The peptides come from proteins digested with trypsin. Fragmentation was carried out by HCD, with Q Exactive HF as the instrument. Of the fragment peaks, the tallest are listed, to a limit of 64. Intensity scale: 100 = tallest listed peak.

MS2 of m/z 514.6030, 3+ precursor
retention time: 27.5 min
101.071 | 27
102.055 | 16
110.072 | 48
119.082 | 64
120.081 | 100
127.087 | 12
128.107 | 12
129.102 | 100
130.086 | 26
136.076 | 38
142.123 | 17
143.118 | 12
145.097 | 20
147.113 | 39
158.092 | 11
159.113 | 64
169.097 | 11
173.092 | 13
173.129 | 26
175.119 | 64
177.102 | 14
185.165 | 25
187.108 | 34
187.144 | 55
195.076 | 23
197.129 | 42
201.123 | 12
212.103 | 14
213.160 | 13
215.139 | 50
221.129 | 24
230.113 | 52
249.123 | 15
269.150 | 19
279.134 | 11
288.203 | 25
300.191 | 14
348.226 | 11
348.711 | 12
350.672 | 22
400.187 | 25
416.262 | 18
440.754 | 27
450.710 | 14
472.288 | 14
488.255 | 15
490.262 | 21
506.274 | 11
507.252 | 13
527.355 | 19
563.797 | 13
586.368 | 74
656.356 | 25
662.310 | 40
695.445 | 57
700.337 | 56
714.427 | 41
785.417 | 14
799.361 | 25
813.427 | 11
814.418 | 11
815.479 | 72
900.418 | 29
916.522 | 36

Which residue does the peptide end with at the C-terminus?
Arginine, i.e. R.

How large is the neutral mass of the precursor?
First m/z − 1.00728, then × 3: 1540.787 Da.

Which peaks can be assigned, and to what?
| m/z | ion |
|---|---|
| 175.119 | y1 +R |
| 490.262 | y4 +SVE |
| 662.310 | y6 +GD |
| 799.361 | y7 +H |
| 400.187 | y7++ |
| 900.418 | y8 +T |
| 450.710 | y8++ |
| 507.252 | y9++ +L |
| 563.797 | y10++ +L |
| 230.113 | b2 +TQ |
| 440.754 | b8++ |
| 158.092 | y1-NH3 |
| 212.103 | b2-H2O |
| 300.191 | int. SVL |
| 101.071 | Q immonium |
| 102.055 | E immonium |
| 110.072 | H immonium |

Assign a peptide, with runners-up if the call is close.
TQSVLLTHGDSVER, 0.99

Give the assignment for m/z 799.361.
The peak at m/z 799.361 is y7: the last 7 residues (HGDSVER), charge 1+.

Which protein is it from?
GMP synthase (glutamine-hydrolyzing) (bur, Q8WSN4), residues 137 to 150; it is shared, with other genes numbering 1.

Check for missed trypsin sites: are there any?
Count: 0.